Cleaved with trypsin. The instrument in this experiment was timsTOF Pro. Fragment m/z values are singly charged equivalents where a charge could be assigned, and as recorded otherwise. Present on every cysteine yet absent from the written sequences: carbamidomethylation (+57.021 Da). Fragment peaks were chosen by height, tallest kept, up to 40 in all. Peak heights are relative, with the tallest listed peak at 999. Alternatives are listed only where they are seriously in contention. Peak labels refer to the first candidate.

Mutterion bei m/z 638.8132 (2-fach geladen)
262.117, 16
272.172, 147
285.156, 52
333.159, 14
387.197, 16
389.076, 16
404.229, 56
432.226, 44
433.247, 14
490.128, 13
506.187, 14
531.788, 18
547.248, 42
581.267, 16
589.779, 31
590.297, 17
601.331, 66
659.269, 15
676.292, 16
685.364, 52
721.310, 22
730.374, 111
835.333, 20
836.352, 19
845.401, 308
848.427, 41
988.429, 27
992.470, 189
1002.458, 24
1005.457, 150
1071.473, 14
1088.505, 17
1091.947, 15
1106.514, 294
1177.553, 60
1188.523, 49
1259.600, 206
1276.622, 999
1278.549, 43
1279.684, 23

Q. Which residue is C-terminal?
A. R (arginine).

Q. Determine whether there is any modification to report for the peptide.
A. Yes - hydroxyisobutyrylation on K7.

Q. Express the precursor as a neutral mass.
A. Take the m/z, subtract 1.00728, multiply what remains by 2, and you get 1275.612 Da.

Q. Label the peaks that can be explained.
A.
y2 +PR 272.172
y3 +D 387.197
y4 +K[hydroxyisobutyryl] 601.331
y5 +E 730.374
y6 +D 845.401
y7 +F 992.470
y8 +N 1106.514
y9 +A 1177.553
b3 +VAN 285.156
b4 +F 432.226
b5 +D 547.248
b6 +E 676.292
b8 +K[hydroxyisobutyryl]D 1005.457
y8-H2O 1088.505
b6-NH3 659.269
b8-NH3 988.429
a4 404.229
parent 1276.622
int. NF 262.117
int. ANF 333.159
int. NFDE 506.187

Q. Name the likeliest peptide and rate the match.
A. VANFDEK[hydroxyisobutyryl]DPR
How sure: 0.90
Alternatives: n/a

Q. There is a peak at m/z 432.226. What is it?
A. At m/z 432.226: b4, corresponding to the first 4 residues (VANF), charge 1+.

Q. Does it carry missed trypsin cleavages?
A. Missed sites: 0.